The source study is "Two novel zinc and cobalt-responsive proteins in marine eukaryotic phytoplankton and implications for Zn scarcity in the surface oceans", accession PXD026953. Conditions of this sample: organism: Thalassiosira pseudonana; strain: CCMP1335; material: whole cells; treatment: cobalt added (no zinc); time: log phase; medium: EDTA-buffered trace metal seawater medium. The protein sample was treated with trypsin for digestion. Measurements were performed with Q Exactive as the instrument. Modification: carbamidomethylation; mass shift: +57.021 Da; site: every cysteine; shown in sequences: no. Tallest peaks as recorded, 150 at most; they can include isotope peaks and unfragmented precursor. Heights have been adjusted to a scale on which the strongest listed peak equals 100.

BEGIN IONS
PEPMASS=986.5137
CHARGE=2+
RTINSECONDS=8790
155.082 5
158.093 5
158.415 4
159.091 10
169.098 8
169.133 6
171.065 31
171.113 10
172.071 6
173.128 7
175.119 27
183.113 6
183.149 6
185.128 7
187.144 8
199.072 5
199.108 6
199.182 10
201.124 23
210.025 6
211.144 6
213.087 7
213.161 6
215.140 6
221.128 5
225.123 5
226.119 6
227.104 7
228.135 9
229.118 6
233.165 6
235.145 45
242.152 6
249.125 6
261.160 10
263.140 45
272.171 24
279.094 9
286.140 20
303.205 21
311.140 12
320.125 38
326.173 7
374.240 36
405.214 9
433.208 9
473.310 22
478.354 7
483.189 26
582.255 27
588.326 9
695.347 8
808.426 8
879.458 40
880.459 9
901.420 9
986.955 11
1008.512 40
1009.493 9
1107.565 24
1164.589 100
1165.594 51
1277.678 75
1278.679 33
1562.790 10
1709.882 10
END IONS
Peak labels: 303.205 (y3+); 374.240 (y4+); 473.310 (y5+); 879.458 (y9+); 1008.512 (y10+); 1107.565 (y11+); 1164.589 (y12+); 1277.678 (y13+); 1562.790 (y16+); 1709.882 (y17+); 263.140 (b2+); 582.255 (b5+); 695.347 (b6+); 808.426 (b7+); 235.145 (a2+); 171.113 (int. LG); 201.124 (int. DI-CO); 228.135 (int. VAG); 229.118 (int. DI); 286.140 (int. GDI); 311.140 (int. YF); 320.125 (int. FGD); 433.208 (int. FGDI); 483.189 (int. YFGD); 880.459 (y9+ iso1); 1165.594 (y12+ iso1); 1278.679 (y13+ iso1)
Sequence: VYFGDILGVEGFSDVAGVK
Conf.: 0.90
Modified residues: none
Calculated monoisotopic mass: 1970.9989 Da
Precursor error: +7.0 ppm
Matched intensity: 70%
Bonds covered: 11 of 18
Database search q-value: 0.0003
Protein match: Uncharacterized protein (THAPSDRAFT_268713, B8BZQ3)